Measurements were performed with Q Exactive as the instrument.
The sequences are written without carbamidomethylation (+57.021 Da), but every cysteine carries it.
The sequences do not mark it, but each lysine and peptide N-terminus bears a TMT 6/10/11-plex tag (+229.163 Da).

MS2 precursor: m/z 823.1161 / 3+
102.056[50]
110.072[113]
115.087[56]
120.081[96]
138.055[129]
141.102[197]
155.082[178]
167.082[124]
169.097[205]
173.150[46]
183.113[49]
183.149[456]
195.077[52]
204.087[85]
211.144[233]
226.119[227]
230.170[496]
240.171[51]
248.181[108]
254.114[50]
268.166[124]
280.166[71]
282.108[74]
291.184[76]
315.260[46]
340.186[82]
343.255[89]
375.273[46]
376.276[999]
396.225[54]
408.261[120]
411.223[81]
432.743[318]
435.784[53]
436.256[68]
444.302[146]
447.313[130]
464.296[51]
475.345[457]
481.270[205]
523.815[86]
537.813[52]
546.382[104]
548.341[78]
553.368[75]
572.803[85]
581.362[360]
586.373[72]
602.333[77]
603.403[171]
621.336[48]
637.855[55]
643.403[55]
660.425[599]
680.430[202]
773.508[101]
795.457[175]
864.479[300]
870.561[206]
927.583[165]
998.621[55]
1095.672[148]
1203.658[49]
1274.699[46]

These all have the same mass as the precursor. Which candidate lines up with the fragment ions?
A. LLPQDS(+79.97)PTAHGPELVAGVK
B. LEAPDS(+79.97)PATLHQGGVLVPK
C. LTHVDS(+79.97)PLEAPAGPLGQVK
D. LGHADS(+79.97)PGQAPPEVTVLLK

Result: C, LTHVDS(+79.97)PLEAPAGPLGQVK.

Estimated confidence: near certain, 99%
Annotated peaks:
y1	376.28
y4	660.43
cleaved tag	230.17
y2	475.35
int. PL-CO	183.15
b3	581.36
b6-H3PO4^2	432.74
b6-H3PO4	864.48
int. PL	211.14
int. PAG	226.12
y6	870.56
int. AP	169.10
b7-H3PO4^2	481.27
b4	680.43
int. AP-CO	141.10
int. GP	155.08
b5	795.46
y3	603.40
y7	927.58
y9	1095.67
b2	444.30
int. GPL	268.17
Imm-H	110.07
y5	773.51
b1	343.26
int. PLE	340.19
int. PLEA	411.22
y9^2	548.34
b9-H3PO4^2	602.33
b3^2	291.18
a3	553.37
y3-NH3	586.37
int. PAGPL	436.26
y8	998.62
b10-H3PO4^2	637.86
y4-NH3	643.40
int. PLGQ	396.23
y6^2	435.78
b8-H3PO4^2	537.81
y7^2	464.30
Imm-E	102.06
b9-H3PO4	1203.66
b10-H3PO4	1274.70
a1	315.26